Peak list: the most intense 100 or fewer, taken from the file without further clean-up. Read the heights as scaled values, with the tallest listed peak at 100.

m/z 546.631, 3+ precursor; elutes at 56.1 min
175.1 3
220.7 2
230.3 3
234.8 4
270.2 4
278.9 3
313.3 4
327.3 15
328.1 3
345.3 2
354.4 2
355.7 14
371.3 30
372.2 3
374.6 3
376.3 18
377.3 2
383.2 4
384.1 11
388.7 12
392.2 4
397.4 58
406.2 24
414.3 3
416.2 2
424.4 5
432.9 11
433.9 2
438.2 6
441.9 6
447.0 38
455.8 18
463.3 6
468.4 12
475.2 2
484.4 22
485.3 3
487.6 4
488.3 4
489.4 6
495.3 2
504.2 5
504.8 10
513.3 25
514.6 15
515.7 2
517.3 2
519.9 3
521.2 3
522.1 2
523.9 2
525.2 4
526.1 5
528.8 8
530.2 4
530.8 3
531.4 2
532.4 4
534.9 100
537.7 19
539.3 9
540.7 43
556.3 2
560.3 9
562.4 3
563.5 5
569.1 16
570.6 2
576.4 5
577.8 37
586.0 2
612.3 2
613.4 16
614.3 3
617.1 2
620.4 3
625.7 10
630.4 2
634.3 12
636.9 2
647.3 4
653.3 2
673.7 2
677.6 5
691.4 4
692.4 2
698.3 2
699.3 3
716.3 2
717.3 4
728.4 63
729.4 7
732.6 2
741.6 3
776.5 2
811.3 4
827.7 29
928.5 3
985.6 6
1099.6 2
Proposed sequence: [+229.1629]-THANGTVDEIPVR
Assignment confidence: almost certain, 99%
Alternative assignments: nothing close
PTMs: a TMT 6/10/11-plex tag on the N-terminus | Calculated monoisotopic mass: 1636.8736 Da | Matched intensity: 55% | Bond coverage: 10 of 12 | Termini: one end was not made by the enzyme
Explained peaks: 728.4 -> y6; 397.4 -> b6-18^2+; 540.7 -> parent-18^3+; 447.0 -> b7-18^2+; 577.8 -> b9^2+; 371.3 -> y3; 827.7 -> y7; 513.3 -> b8^2+; 406.2 -> b6^2+; 484.4 -> y4; 455.8 -> b7^2+ or y8-18^2+; 613.4 -> y5; 569.1 -> b9-18^2+; 327.3 -> b4^2+; 355.7 -> b5^2+ or y6-18^2+; 468.4 -> b2; 634.3 -> b10^2+; 539.3 -> b3; 729.4 -> y6 13C; 985.6 -> y9; 928.5 -> y8; 485.3 -> y4 13C; 414.3 -> y7^2+; 372.2 -> y3 13C; 175.1 -> y1; 614.3 -> y5 13C; 586.0 -> y11^2+; 1099.6 -> y10

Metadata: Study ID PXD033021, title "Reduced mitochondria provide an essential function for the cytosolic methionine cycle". Organism: Paratrimastix pyriformis. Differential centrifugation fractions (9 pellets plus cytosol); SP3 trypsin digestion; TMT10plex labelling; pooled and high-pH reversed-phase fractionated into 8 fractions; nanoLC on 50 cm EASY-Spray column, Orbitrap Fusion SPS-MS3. Conditions of this sample: material: cells; tmt channels: differential centrifugation subcellular fractions (LOPIT). The peptides result from digestion with trypsin. Note that the data were acquired on Orbitrap Fusion with CID fragmentation. Fragments were measured at unit resolution, so match them within 0.5 m/z.